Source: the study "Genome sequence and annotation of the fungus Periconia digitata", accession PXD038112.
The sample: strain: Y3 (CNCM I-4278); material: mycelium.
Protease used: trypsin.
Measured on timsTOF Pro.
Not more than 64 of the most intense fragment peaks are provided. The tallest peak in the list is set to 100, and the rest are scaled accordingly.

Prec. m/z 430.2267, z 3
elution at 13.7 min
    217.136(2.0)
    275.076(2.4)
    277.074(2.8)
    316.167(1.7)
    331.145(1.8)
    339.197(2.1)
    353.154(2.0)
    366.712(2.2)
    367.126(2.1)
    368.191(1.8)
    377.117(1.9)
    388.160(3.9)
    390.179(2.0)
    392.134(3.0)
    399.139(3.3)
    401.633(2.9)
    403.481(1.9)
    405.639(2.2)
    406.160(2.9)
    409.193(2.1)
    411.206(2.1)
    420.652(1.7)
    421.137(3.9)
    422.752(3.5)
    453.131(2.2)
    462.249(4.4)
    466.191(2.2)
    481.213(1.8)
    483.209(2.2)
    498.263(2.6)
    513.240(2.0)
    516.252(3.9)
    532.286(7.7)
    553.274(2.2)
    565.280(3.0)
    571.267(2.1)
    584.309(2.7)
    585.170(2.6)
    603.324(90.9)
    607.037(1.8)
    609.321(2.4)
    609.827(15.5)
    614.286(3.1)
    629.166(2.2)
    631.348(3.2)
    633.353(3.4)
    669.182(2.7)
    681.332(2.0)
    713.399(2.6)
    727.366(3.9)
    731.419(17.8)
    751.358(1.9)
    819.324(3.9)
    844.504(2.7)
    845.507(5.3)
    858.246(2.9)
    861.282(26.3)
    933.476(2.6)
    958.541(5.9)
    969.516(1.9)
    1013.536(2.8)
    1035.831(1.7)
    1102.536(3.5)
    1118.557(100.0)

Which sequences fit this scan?
1. AVC[Carbamidomethyl]NLKPVTMR (confidence 0.98)

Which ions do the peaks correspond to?
y5 (603.324), y6 (731.419), y7 (844.504), y7(2+) (422.752), y8 (958.541), y9 (1118.557), y10(2+) (609.321), b3 (331.145), y3-NH3 (390.179), y6-H2O (713.399), C[Carbamidomethyl]NL internal (388.160)

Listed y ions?
y5, y6, y7, y8, y9 and y10.

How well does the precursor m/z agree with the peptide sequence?
Calculated m/z: 430.2337; error: -16.2 ppm.

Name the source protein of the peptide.
tRNA-binding domain-containing protein (PDIGIT_LOCUS1919, A0A9W4XHN4), residues 395 to 405.